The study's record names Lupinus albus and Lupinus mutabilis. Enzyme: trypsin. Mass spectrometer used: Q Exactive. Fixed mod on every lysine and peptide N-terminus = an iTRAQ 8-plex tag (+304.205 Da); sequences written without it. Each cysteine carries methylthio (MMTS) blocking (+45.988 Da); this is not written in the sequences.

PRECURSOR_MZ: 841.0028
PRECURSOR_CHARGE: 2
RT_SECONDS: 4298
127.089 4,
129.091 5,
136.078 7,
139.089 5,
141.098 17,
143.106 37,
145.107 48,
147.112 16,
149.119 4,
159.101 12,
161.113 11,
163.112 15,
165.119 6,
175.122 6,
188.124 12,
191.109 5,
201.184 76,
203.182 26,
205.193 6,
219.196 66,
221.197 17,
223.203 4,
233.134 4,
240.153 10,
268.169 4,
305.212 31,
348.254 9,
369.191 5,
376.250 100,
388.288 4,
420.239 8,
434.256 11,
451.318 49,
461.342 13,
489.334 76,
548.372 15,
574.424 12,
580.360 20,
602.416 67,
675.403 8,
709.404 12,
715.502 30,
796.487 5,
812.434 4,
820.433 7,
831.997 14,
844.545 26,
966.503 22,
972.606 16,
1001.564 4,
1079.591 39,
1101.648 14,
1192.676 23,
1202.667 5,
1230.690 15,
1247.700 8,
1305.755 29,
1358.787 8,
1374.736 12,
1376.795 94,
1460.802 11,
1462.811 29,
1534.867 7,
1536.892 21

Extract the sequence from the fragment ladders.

Neutral precursor mass: 1679.991 Da, from m/z 841.0028 at charge 2+.

Series: y; read from: C-terminus; start: water plus a proton (19.018):
y1 451.318: +432.300 = K(+304.21)
y2 580.360: +129.042 = E
y3 709.404: +129.044 = E
y5 966.503: +257.099 = a gap, perhaps A + W, or E + Q
y6 1079.591: +113.088 = L/I
y7 1192.676: +113.085 = L/I
y8 1305.755: +113.079 = L/I
Step from the final y ion to the whole peptide (MH+): 375.24 = A with the terminal +304.21

b ladder as read from the N-terminus, with a proton (1.007) as the base:
b1 376.250: +375.243 = A with the terminal +304.21
b2 489.334: +113.084 = L/I
b3 602.416: +113.082 = L/I
b4 715.502: +113.086 = L/I
b5 844.545: +129.043 = E
b6 972.606: +128.061 = Q
b7 1101.648: +129.042 = E
b8 1230.690: +129.042 = E
Spacing between the final b ion and MH+ minus water: 432.30 = K(+304.21)

The peptide in the match is ALILEQEEK, at 1679.992 Da by calculation. These steps cannot tell L from I.

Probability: 0.99
Peak identities: y1 (451.318), y2 (580.360), y3 (709.404), y5 (966.503), y6 (1079.591), y7 (1192.676), y8 (1305.755), b1 (376.250), b2 (489.334), b3 (602.416), b4 (715.502), b5 (844.545), b6 (972.606), b7 (1101.648), b8 (1230.690), y4-17 (820.433), a1 (348.254), a2 (461.342), a3 (574.424), parent-18(2+) (831.997), whole tag (305.212)